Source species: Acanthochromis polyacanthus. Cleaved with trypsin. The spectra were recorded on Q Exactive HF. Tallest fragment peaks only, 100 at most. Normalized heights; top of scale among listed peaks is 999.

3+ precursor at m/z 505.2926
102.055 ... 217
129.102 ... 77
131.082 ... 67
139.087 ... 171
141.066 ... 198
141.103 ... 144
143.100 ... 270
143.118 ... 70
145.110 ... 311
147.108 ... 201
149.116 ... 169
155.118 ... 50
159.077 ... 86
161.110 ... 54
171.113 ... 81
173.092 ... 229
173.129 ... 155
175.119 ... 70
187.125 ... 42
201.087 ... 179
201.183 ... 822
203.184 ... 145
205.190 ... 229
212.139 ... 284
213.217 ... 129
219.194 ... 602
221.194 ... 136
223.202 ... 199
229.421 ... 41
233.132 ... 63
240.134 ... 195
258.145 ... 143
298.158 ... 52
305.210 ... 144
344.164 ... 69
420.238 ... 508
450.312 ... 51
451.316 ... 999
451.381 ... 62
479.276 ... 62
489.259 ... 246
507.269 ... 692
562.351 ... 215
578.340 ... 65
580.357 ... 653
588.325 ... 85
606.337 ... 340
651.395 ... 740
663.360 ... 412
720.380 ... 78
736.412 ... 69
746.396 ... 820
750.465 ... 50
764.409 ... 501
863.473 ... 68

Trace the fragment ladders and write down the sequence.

The precursor at m/z 505.2926 with charge 3+ has a neutral mass of 1512.856 Da.

y-ion series, C-terminus onward, starting at 19.018 (water plus a proton):
y1 451.316: +432.298 = K(+304.21)
y2 580.357: +129.041 = E
y3 651.395: +71.038 = A
y4 750.465: +99.070 = V
Last y ion to whole peptide (MH+): 763.40 = a gap, left open

Reading from the N-terminal end, the b series starts at a proton (1.007):
b1 420.238: +419.231 = D with the terminal +304.21
b2 507.269: +87.031 = S
b3 606.337: +99.068 = V
b4 663.360: +57.023 = G
b5 764.409: +101.049 = T
b6 863.473: +99.064 = V
From the last b ion to the whole peptide (MH+ - H2O): 632.38 = a gap, left open

Peptide: [iTRAQ8plex]-DSVGTVAEK[iTRAQ8plex] | calculated mass: 1512.861 Da.

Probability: 0.99
Peak labels:
| m/z | ion |
|---|---|
| 451.316 | y1 |
| 746.396 | b5-H2O |
| 651.395 | y3 |
| 507.269 | b2 |
| 580.357 | y2 |
| 420.238 | b1 |
| 764.409 | b5 |
| 663.360 | b4 |
| 606.337 | b3 |
| 489.259 | b2-H2O |
| 173.092 | int. AE-CO |
| 102.055 | imm(E) |
| 562.351 | y2-H2O |
| 141.066 | int. GT-H2O |
| 240.134 | int. VGT-H2O |
| 201.087 | int. AE |
| 305.210 | intact tag |
| 258.145 | int. VGT |
| 159.077 | int. GT |
| 588.325 | b3-H2O |
| 171.113 | int. VA |
| 143.118 | int. VA-CO |
| 736.412 | a5 |
| 863.473 | b6 |
| 131.082 | int. GT-CO |
| 578.340 | a3 |
| 479.276 | a2 |
| 750.465 | y4 |